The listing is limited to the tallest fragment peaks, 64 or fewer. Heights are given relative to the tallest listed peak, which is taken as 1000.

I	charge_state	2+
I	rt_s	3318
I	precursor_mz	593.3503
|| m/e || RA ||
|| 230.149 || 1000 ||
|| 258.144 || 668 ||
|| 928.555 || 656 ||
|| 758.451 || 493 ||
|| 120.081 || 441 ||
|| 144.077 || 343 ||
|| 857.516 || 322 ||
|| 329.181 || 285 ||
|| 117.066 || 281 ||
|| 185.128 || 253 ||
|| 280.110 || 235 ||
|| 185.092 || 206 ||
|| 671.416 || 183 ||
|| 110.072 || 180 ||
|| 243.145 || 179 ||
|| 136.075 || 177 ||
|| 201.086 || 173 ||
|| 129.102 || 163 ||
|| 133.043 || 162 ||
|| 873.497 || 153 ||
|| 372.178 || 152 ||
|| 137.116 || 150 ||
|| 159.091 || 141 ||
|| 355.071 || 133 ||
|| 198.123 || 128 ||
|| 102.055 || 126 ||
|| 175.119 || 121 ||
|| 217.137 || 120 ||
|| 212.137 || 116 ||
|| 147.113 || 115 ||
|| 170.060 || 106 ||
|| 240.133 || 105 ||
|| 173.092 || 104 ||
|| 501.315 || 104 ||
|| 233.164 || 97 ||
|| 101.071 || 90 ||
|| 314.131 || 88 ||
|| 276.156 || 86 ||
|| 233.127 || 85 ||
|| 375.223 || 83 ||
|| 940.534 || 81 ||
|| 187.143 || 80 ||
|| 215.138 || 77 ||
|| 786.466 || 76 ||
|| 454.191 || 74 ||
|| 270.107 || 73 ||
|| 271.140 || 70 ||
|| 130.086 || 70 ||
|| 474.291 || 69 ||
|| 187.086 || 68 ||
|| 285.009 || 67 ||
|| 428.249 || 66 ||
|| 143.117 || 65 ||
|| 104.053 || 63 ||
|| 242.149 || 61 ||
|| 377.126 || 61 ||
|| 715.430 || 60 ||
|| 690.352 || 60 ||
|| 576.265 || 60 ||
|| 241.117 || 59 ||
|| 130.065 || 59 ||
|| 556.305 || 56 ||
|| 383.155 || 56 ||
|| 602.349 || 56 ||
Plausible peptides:
#1 [+57.0215]-SLAVSGLGVIGR (prob. 60%)
#2 anything else (prob. 40%)
Neutral mass: 1184.686 Da
Peaks accounted for:
- a1, 117.07
- y1, 175.12
- int LA, 185.13
- a2, 230.15
- b2-H2O, 240.13
- b2, 258.14
- b3, 329.18
- b4, 428.25
- y5, 501.32
- y7, 671.42
- y8, 758.45
- y9, 857.52
- y10, 928.56

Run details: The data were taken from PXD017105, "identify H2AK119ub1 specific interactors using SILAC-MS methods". Material from Homo sapiens was analysed. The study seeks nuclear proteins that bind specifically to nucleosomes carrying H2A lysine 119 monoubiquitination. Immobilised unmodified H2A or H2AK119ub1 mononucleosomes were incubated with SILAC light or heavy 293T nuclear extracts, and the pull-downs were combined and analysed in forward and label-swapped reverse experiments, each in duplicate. Conditions of this sample: strain: HEK293T; material: nuclear extract pull-down; extract: mononucleosome pull-down, in-gel digest; bait: H2AK119ub1 mononucleosome and unmodified H2A mononucleosome mixed. enzyme=trypsin. Instrument: Q Exactive, HCD.